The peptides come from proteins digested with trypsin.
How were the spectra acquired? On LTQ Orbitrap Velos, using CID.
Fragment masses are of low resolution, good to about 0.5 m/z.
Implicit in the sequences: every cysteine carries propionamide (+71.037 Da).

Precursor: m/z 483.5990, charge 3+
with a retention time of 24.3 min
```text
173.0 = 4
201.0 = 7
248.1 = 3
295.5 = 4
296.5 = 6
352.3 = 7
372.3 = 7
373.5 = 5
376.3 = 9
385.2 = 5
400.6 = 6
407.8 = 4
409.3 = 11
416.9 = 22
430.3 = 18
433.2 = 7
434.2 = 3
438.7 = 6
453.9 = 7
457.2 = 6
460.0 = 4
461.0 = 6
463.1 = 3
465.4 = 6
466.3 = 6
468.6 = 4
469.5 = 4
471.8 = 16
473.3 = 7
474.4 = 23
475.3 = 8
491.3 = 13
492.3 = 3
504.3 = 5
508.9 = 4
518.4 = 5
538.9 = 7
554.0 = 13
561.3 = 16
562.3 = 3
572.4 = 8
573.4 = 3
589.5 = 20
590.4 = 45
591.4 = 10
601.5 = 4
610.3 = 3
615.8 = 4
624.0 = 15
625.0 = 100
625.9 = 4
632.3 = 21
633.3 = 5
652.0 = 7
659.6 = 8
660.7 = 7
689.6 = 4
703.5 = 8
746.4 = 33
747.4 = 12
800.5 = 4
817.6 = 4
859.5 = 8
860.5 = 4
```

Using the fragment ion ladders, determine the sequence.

At charge 3+, a precursor m/z of 483.5990 gives a neutral mass of 1447.775 Da.

Stepping through the y ions from the C-terminus, beginning from water plus a proton (19.018):
y2 248.1: +229.1 = a gap that may be D + N, or K/Q + T (this step gives no order)
y3 376.3: +128.2 = K/Q
y4 491.3: +115.0 = D
y5 590.4: +99.1 = V
y6 703.5: +113.1 = L/I
y7 817.6: +114.1 = N
From the end of the y ladder to the whole peptide (MH+): 631.2 = a gap that this step does not resolve

The b series goes from the N-terminus, and its starting value is a proton (1.007):
b ion 433.2: +432.2 = a gap that this step does not resolve
b ion 504.3: +71.1 = A
b ion 561.3: +57.0 = G
b ion 632.3: +71.0 = A
b ion 746.4: +114.1 = N
b ion 859.5: +113.1 = L/I

Putting the steps together: [gap 432.2]AGANLVD(K/Q)[gap 229.1]. This is not a full sequence. Read L as L or I.

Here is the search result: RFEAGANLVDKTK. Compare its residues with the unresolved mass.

RFE accounts for the 432.2 gap (calc. 432.212).
TK accounts for the 229.1 gap (calc. 229.143).
The peptide's calculated mass is 1447.778 Da.

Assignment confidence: 0.99
Ions assigned: 248.1 y2; 376.3 y3; 491.3 y4; 590.4 y5; 703.5 y6; 352.3 y6²⁺; 817.6 y7; 409.3 y7²⁺; 508.9 y10²⁺; 433.2 b3; 504.3 b4; 561.3 b5; 632.3 b6; 746.4 b7; 859.5 b8; 430.3 b8²⁺; 601.5 b11²⁺; 572.4 y5-H2O; 492.3 y4+i; 562.3 b5+i; 591.4 y5+i; 633.3 b6+i; 747.4 b7+i; 860.5 b8+i